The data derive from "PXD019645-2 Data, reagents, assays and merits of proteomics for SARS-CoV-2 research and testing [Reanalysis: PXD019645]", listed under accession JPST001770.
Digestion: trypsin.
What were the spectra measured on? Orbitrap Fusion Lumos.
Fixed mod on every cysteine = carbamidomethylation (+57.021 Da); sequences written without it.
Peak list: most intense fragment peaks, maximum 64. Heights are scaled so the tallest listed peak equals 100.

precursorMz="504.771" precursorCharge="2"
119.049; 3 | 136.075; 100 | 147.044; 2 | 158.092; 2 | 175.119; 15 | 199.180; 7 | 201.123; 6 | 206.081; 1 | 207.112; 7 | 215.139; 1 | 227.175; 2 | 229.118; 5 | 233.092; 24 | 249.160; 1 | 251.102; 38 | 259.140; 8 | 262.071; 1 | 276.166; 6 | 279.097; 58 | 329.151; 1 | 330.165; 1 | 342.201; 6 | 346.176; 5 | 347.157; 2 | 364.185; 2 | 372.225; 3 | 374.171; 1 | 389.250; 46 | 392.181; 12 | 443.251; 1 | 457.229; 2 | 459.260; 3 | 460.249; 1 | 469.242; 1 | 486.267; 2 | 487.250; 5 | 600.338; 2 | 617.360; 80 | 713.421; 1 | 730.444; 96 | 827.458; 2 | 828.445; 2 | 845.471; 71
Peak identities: y1 (175.119); y2 (276.166); y3 (389.250); y5 (617.360); y6 (730.444); y7 (845.471); b2 (279.097); b3 (392.181); y1-NH3 (158.092); y2-NH3 (259.140); y3-NH3 (372.225); y4-H2O (486.267); y5-NH3 (600.338); y6-NH3 (713.421); y7-H2O (827.458); y7-NH3 (828.445); b3-H2O (374.171); b4-H2O (487.250); a2 (251.102); a3 (364.185); LL-CO internal (199.180); DL-CO internal (201.123); LT internal (215.139); LL internal (227.175); DL internal (229.118); DLT internal (330.165); DLL internal (342.201); LDLT internal (443.251); DLLD internal (457.229); imm(Y) (136.075)
Peptide call: YDLLDLTR
Confidence: confident, 99%
Chemical formula: C45H73N11O15 | Monoisotopic mass: 1007.5288 Da | Matched intensity: 92% | Bond coverage: 6 of 7 | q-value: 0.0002 | Precursor neutral mass: 1007.527 Da | Order not fixed by the main ion series: L4-D5